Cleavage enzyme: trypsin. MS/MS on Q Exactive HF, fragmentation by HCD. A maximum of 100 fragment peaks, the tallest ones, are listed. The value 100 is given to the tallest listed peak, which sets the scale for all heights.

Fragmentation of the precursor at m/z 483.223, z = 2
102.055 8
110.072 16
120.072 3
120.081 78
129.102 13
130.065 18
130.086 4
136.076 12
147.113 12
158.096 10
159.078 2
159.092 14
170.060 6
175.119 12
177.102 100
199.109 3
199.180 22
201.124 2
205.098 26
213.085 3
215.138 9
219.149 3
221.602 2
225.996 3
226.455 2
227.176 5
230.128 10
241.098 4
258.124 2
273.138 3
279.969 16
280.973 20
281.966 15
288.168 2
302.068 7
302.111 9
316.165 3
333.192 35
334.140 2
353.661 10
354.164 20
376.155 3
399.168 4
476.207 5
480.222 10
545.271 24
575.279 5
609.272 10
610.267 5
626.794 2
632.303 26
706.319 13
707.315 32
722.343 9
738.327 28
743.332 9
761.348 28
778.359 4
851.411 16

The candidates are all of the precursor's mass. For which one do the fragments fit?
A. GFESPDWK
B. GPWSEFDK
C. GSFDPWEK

It's A: GFESPDWK.

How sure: 99%
Peak labels: y1 at 147.11, y2 at 333.19, y4 at 545.27, y4++ at 273.14, y5 at 632.30, y6 at 761.35, b2 at 205.10, b3 at 334.14, y1-H2O at 129.10, y1-NH3 at 130.09, y2-NH3 at 316.17, y6-H2O at 743.33, a2 at 177.10, internal PD at 213.09, internal DW at 302.11, internal PDW at 399.17, Imm-E at 102.06, Imm-F at 120.08, Imm-W at 159.09